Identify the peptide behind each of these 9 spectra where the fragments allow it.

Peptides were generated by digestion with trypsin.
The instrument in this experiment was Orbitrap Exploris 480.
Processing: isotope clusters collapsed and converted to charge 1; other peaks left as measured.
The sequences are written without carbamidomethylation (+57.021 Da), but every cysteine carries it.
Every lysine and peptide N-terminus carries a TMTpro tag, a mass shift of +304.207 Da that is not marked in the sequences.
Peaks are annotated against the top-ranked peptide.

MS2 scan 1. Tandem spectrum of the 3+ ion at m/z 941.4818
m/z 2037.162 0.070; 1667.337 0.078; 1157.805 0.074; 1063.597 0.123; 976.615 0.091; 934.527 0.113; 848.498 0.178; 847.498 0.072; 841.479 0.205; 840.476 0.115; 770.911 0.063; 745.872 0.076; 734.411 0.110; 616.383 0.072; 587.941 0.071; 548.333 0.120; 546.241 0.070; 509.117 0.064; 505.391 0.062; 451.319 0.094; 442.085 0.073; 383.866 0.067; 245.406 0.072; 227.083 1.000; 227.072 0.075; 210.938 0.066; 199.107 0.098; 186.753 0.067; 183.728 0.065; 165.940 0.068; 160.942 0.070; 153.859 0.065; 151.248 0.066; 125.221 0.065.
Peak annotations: y1 at 451.319, b3 at 548.333, b4 at 734.411, y4 at 840.476, b5 at 847.498, b6 at 934.527
Candidate sequences:
* SVGWISQWEEM[Oxidation]ITDPEYK | good, 90%
Monoisotopic mass: 2821.4130 Da; Error: +3.8 ppm; Intensity explained: 16%; Bonds covered: 6 of 17

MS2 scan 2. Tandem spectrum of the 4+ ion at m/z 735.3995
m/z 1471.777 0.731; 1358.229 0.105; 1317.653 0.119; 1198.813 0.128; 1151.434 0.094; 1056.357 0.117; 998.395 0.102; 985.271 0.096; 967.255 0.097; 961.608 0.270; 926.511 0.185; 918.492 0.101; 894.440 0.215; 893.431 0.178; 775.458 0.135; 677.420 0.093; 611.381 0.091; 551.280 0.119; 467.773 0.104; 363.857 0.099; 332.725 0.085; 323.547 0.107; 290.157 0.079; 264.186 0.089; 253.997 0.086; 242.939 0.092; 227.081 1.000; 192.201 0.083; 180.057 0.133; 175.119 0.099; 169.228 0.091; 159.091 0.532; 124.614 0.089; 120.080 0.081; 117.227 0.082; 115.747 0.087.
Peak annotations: imm. F at 120.080, imm. W at 159.091, y1 at 175.119, y3++ at 332.725, b2 at 551.280, y8++ at 611.381, y11++ at 775.458, b5 at 893.431, y6 at 961.608
Candidate sequences:
* DMINDPVWNNDVFLPTVGKR | good, 90%
Monoisotopic mass: 2937.5668 Da; Error: +0.7 ppm; Intensity explained: 27%; Bonds covered: 7 of 19

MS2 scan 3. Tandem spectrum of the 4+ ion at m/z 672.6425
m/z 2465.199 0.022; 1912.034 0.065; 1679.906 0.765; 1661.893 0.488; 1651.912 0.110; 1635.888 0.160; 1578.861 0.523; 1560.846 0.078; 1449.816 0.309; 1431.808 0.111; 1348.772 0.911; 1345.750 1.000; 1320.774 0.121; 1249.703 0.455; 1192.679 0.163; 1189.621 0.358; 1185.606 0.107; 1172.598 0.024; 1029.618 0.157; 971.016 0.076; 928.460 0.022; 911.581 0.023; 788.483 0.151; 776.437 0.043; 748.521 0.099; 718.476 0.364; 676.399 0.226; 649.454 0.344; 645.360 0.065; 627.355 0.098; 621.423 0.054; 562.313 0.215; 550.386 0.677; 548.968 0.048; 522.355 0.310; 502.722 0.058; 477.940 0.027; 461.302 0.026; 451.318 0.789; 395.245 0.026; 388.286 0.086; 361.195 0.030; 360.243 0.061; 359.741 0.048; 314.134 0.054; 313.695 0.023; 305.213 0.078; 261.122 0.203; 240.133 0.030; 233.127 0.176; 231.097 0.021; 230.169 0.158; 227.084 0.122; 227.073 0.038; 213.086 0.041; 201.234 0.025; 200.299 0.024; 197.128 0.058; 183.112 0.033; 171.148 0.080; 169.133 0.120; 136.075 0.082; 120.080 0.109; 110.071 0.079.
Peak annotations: imm. Y at 136.075, int. TE-H2O at 213.086, int. TE at 231.097, int. PY-CO at 233.127, int. PY at 261.122, tag ion at 305.213, y1 at 451.318, y2 at 550.386, y3 at 649.454, y4 at 748.521, y5 at 911.581, b3 at 1029.618, b4 at 1192.679, b5 at 1249.703, a6 at 1320.774, b6 at 1348.772, b7-H2O at 1431.808, b7 at 1449.816, b8-H2O at 1560.846, b8 at 1578.861, a9 at 1651.912, b9-H2O at 1661.893, b9 at 1679.906
Candidate sequences:
* YKEYGVTETPYVVVK | firm, 99%
Monoisotopic mass: 2686.5403 Da; Error: +0.2 ppm; Intensity explained: 59%; Bonds covered: 12 of 14

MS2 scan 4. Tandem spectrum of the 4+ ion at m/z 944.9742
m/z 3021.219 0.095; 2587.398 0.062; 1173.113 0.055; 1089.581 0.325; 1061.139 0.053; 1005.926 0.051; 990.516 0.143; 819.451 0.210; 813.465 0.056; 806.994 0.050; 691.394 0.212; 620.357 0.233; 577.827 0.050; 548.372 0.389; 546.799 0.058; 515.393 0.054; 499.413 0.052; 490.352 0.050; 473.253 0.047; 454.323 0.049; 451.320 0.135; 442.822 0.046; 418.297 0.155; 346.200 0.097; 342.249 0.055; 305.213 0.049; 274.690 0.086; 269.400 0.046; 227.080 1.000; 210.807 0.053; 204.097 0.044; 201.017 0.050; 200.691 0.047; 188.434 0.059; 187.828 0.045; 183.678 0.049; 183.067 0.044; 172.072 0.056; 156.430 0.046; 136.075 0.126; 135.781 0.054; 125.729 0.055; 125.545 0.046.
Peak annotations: imm. Y at 136.075, int. GN at 172.072, y2++ at 274.690, tag ion at 305.213, b1 at 418.297, y1 at 451.320, y2 at 548.372, b3 at 620.357, b4 at 691.394, b5 at 819.451, b7 at 990.516, b8 at 1089.581
Candidate sequences:
* LSDAQGNVIEESDEPMVYLHGGYDGTFPK | good, 90%
Monoisotopic mass: 3775.8537 Da; Error: +3.7 ppm; Intensity explained: 45%; Bonds covered: 8 of 28

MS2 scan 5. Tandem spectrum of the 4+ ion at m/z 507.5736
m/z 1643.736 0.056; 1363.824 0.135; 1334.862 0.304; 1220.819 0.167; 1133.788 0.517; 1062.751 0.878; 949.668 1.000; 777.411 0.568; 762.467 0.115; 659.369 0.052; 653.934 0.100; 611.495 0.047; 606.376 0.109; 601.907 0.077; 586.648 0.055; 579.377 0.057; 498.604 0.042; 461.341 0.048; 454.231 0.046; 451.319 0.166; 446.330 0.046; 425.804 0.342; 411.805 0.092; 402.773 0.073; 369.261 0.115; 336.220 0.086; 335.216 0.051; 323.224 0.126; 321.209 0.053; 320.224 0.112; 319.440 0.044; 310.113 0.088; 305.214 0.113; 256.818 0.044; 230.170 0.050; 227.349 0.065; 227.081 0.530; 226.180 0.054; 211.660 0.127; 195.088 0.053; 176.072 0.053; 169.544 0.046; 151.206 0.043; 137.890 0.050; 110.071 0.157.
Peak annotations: tag ion at 305.214, b1++ at 369.261, b2++ at 425.804, y1 at 451.319, y3 at 579.377, b6-H2O++ at 601.907, b3 at 949.668, b4 at 1062.751, b5 at 1133.788, b6 at 1220.819, b7 at 1334.862
Candidate sequences:
* KIVLASNNAGK | firm, 99%
Monoisotopic mass: 2026.2720 Da; Error: -3.3 ppm; Intensity explained: 52%; Bonds covered: 9 of 10

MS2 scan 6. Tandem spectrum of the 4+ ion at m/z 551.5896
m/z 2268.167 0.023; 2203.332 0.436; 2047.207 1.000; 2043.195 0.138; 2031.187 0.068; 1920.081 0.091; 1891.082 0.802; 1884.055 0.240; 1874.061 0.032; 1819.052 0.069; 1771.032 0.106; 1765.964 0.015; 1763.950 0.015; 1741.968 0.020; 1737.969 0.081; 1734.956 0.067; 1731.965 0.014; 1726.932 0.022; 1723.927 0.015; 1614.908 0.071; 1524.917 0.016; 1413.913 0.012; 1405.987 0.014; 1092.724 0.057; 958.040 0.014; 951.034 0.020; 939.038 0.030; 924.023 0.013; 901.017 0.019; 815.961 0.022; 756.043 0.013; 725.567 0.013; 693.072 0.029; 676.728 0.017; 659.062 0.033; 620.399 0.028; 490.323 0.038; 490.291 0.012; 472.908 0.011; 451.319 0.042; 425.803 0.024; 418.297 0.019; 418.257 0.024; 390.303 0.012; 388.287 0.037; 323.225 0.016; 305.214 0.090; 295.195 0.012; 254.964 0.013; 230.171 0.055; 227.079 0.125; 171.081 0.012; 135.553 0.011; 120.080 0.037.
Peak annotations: imm. F at 120.080, tag ion at 305.214, a1 at 390.303, y4++ at 418.257, b1 at 418.297, b2++ at 425.803, y1 at 451.319, b3++ at 490.323, b5++ at 620.399, b4 at 1092.724, precursor at 2203.332
Candidate sequences:
* IKELFENNRK | good, 90%
Monoisotopic mass: 2202.3306 Da; Error: -0.6 ppm; Intensity explained: 19%; Bonds covered: 7 of 9

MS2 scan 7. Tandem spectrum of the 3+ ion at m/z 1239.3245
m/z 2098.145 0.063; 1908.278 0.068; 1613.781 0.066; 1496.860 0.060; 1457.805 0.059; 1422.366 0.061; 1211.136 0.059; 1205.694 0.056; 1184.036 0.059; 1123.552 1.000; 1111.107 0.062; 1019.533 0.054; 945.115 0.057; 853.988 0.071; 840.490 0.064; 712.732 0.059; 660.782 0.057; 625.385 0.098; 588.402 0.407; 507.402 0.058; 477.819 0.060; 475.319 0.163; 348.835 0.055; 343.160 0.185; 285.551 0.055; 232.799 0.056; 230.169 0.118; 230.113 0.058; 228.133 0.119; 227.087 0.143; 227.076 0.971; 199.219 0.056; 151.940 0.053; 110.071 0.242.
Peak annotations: imm. H at 110.071, b2 at 475.319, b3 at 588.402, y3 at 625.385, b14++ at 853.988, y8 at 1123.552, y12 at 1613.781
Candidate sequences:
* LGIPVIGVVDTNHSPEGIDYVIPGNDDSSK | tentative, 60%

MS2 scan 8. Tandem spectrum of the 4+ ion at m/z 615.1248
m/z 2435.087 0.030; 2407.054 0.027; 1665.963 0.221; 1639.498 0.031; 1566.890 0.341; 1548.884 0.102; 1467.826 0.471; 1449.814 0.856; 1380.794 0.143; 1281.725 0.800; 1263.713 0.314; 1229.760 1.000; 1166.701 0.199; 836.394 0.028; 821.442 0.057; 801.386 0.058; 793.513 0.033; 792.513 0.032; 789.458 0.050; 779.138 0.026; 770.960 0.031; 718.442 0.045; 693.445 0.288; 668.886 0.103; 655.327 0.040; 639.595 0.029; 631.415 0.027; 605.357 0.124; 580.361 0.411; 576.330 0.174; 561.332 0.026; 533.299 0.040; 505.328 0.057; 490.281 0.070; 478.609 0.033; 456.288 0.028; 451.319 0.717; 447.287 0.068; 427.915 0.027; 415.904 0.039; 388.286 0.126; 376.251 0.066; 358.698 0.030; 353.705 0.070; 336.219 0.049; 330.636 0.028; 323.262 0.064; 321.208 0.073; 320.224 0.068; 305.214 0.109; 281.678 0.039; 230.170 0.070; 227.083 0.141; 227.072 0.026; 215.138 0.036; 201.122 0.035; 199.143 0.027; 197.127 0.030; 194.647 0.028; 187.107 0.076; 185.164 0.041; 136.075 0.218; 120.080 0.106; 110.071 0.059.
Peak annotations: int. VS at 187.107, int. VV at 199.143, y2-H2O++ at 281.678, tag ion at 305.214, b1 at 376.251, b2 at 447.287, y1 at 451.319, b3 at 576.330, y2 at 580.361, int. GKD at 605.357, y3 at 693.445, y4 at 792.513, y4 iso1 at 793.513, b6 at 1166.701, b7-H2O at 1263.713, b7 at 1281.725, b8 at 1380.794, b9-H2O at 1449.814, b9 at 1467.826, b10-H2O at 1548.884, b10 at 1566.890, b11 at 1665.963
Candidate sequences:
* AAETGKDVSVVVLEK | firm, 99%
Monoisotopic mass: 2456.4672 Da; Error: +1.2 ppm; Intensity explained: 64%; Bonds covered: 12 of 14

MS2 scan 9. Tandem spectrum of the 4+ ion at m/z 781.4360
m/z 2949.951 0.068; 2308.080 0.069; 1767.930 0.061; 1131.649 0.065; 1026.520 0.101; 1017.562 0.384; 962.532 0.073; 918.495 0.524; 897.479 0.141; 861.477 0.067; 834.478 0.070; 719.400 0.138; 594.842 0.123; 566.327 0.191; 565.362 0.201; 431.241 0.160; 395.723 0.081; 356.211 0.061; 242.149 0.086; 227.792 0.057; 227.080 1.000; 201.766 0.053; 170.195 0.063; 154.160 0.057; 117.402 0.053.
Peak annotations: int. VAA at 242.149, y2 at 565.362, b5 at 719.400, b7 at 861.477, y5 at 897.479, b8 at 918.495, b9 at 1017.562, y6 at 1026.520
Candidate sequences:
* GNGSVAAGVLGAILGGVAGSALEGQM[Oxidation]NK | good, 90%
Monoisotopic mass: 3121.7051 Da; Error: +3.1 ppm; Intensity explained: 42%; Bonds covered: 7 of 27